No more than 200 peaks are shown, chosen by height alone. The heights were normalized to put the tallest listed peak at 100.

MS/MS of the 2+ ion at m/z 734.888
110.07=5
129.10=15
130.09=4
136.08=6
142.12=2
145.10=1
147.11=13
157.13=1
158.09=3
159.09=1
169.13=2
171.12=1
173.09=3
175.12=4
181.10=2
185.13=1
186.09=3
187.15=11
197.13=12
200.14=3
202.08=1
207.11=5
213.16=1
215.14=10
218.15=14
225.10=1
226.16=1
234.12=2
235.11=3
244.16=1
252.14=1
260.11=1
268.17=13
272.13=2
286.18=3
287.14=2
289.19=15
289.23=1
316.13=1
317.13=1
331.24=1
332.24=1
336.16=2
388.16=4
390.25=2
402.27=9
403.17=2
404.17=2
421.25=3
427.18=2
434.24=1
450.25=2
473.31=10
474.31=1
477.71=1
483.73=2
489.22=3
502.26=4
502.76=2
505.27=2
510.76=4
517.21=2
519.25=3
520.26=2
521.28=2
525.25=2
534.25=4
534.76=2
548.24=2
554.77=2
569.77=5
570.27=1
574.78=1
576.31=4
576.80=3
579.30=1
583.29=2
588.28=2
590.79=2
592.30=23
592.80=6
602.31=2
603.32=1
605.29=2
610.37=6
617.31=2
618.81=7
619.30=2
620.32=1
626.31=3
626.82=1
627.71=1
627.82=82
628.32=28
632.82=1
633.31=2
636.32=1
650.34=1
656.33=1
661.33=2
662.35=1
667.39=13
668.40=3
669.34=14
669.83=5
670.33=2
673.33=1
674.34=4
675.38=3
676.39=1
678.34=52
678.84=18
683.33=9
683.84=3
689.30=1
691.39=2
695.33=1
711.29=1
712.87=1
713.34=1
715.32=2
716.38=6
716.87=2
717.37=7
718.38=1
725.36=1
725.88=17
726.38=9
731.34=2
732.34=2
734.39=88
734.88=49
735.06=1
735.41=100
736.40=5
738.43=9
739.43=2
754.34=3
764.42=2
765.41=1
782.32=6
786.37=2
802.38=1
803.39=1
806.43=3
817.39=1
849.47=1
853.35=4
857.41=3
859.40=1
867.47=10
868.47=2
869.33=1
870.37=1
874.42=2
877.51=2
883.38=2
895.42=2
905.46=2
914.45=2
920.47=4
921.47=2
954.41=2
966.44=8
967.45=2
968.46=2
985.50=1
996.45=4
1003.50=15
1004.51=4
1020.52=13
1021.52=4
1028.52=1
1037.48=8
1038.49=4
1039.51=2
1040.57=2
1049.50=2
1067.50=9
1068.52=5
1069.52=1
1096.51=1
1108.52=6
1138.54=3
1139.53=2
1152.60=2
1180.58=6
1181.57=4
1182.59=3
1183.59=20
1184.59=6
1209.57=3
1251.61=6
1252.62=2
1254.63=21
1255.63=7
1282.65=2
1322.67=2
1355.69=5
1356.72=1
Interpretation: ITAYH[+15.9949]EAGHALAAK
Estimated probability: 90%
Runners-up: -
Formula: C65H101N19O20
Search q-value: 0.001
Source protein: ATP-dependent zinc metalloprotease FtsH (ftsH, Q72CK5)
Location: 411-424
Matched peaks:
110.07,imm. H
129.10,y1-H2O
130.09,y1-NH3
136.08,imm. Y
145.10,internal-TA-CO
147.11,y1
157.13,internal-AL-CO
173.09,internal-TA
185.13,internal-AL
187.15,a2
197.13,b2-H2O
200.14,y2-H2O
207.11,internal-AY-CO
215.14,b2
218.15,y2
235.11,internal-AY
268.17,b3-H2O
286.18,b3
289.19,y3
317.13,internal-YH[+15.9949]
336.16,internal-TAY
388.16,internal-AYH[+15.9949]
402.27,y4
434.24,y9 2+
473.31,y5
474.31,y5 iso1
489.22,internal-TAYH[+15.9949]
502.26,y10-NH3 2+
502.76,y10-NH3 2+ iso1
510.76,y10 2+
517.21,internal-AYH[+15.9949]E
525.25,b10-H2O 2+
534.25,b10 2+
583.29,y11-H2O 2+
590.79,b11 2+
592.30,y11 2+
592.80,y11 2+ iso1
610.37,y6
617.31,b12-H2O 2+
618.81,y12-H2O 2+
619.30,y12-NH3 2+
626.31,b12 2+
627.82,y12 2+
628.32,y12 2+ iso1
667.39,y7
668.40,y7 iso1
669.34,y13-H2O 2+
669.83,y13-H2O 2+ iso1
670.33,y13-H2O 2+ iso2
678.34,y13 2+
678.84,y13 2+ iso1
725.88,p-H2O 2+
726.38,p-H2O 2+ iso1
731.34,b6
732.34,b6 iso1
734.88,p 2+
738.43,y8
802.38,b7
803.39,b7 iso1
849.47,y9-H2O
859.40,b8
867.47,y9
868.47,y9 iso1
968.46,a9
996.45,b9
1003.50,y10-NH3
1004.51,y10-NH3 iso1
1020.52,y10
1021.52,y10 iso1
1049.50,b10-H2O
1067.50,b10
1180.58,b11
1183.59,y11
1184.59,y11 iso1
1251.61,b12
1252.62,b12 iso1
1254.63,y12
1255.63,y12 iso1
1322.67,b13
1355.69,y13

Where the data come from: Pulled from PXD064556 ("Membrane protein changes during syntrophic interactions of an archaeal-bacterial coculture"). The study's record names Nitratidesulfovibrio vulgaris str. Hildenborough and Methanococcus maripaludis S2. The peptides result from digestion with trypsin. Fragmentation by HCD; spectra measured on Orbitrap Exploris 480.